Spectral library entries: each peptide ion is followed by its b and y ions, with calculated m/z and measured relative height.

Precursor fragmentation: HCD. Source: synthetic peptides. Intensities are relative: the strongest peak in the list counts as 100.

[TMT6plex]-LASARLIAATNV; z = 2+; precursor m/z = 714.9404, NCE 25
232.129 24 y2
333.177 18 y3
343.254 37 b1
404.214 6 y4
414.291 15 b2
475.251 12 y5
477.819 16 b7(2+)
513.337 8 b8(2+)
548.856 20 b9(2+)
599.379 32 b10(2+)
656.401 100 b11(2+)
954.630 9 b7
1015.589 9 y10
1025.667 11 b8
1086.627 21 y11
1096.704 13 b9
1197.752 9 b10

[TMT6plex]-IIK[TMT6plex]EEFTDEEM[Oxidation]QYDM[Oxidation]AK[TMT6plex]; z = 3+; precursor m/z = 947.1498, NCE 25
343.254 9 b1
376.276 28 y1
407.302 6 b3(2+)
436.723 3 y5(2+)
447.313 17 y2
456.338 4 b2
471.823 11 b4(2+)
500.752 5 y6(2+)
536.344 24 b5(2+)
574.270 13 y7(2+)
594.348 36 y3
609.879 13 b6(2+)
638.791 2 y8(2+)
660.402 13 b7(2+)
703.312 2 y9(2+)
709.375 38 y4
717.916 100 b8(2+)
760.826 1 y10(2+)
782.437 32 b9(2+)
811.350 1 y11(2+)
813.596 2 b3
846.958 53 b10(2+)
872.439 35 y5
884.884 2 y12(2+)
920.476 67 b11(2+)
984.505 62 b12(2+)
1000.497 15 y6
1066.037 43 b13(2+)
1071.681 4 b5
1123.551 61 b14(2+)
1147.532 12 y7
1192.556 6 y15(2+)
1197.068 11 b15(2+)
1218.750 4 b6
1232.587 17 b16(2+)
1249.098 10 y16(2+)
1276.575 6 y8
1319.797 4 b7
1405.618 19 y9
1434.824 4 b8
1520.645 2 y10
1563.867 4 b9
1692.910 6 b10
1839.945 2 b11

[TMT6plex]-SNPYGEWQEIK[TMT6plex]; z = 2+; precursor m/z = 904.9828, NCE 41
317.202 65 b1
376.276 76 y1
431.245 100 b2
489.360 40 y2
528.298 21 b3
618.402 25 y3
691.361 19 b4
746.461 17 y4
748.383 24 b5
877.425 46 b6
932.540 16 y5
1061.583 3 y6
1063.505 9 b7
1118.604 10 y7
1191.563 10 b8
1281.668 3 y8
1320.606 6 b9
1378.720 6 y9

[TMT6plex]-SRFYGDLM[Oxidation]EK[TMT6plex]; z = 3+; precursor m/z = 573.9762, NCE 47
237.155 24 b2(2+)
310.690 3 b3(2+)
317.202 8 b1
376.276 43 y1
392.221 2 b4(2+)
420.732 5 b5(2+)
469.247 1 y6(2+)
473.303 6 b2
478.245 100 b6(2+)
505.318 28 y2
534.787 5 b7(2+)
620.372 2 b3
783.435 1 b4
840.457 2 b5
955.484 20 b6
1068.568 2 b7

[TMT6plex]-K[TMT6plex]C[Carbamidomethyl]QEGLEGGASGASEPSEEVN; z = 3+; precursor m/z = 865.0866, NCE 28
133.061 8 y1
232.129 7 y2
361.172 1 y3
587.836 1 b6(2+)
652.358 6 b7(2+)
674.299 15 y6
680.868 2 b8(2+)
709.379 3 b9(2+)
744.898 11 b10(2+)
788.414 10 b11(2+)
816.924 11 b12(2+)
852.443 27 b13(2+)
895.959 15 b14(2+)
960.480 100 b15(2+)
1009.007 1 b16(2+)
1052.523 4 b17(2+)
1117.044 6 b18(2+)
1181.565 18 b19(2+)
1231.099 2 b20(2+)

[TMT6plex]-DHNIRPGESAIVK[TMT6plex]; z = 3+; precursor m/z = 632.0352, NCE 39
241.632 3 b2(2+)
298.653 42 b3(2+)
345.197 85 b1
355.195 5 b4(2+)
376.276 69 y1
433.246 42 b5(2+)
475.344 69 y2
482.256 26 b2
510.283 2 b7(2+)
515.311 4 y8(2+)
574.804 19 b8(2+)
588.428 30 y3
593.361 8 y9(2+)
596.299 33 b3
618.320 10 b9(2+)
649.903 10 y10(2+)
653.839 25 b10(2+)
659.465 22 y4
706.925 14 y11(2+)
709.383 18 b4
710.381 37 b11(2+)
746.497 25 y5
759.915 17 b12(2+)
775.454 100 y12(2+)
865.484 5 b5
932.561 6 y7
1029.614 37 y8
1148.601 3 b8
1306.670 2 b10
1419.754 4 b11

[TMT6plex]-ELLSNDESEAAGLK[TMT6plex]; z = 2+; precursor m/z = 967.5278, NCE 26
359.213 65 b1
376.276 82 y1
472.297 66 b2
489.360 20 y2
546.381 70 y3
585.381 92 b3
617.418 37 y4
672.413 33 b4
688.456 52 y5
786.456 22 b5
788.425 6 y13(2+)
817.498 14 y6
901.483 100 b6
904.530 40 y7
1030.525 29 b7
1033.573 76 y8
1117.557 13 b8
1148.600 26 y9
1246.600 41 b9
1262.643 31 y10
1317.637 29 b10
1349.675 80 y11
1388.674 40 b11
1445.696 22 b12
1462.759 39 y12
1558.780 32 b13
1575.843 32 y13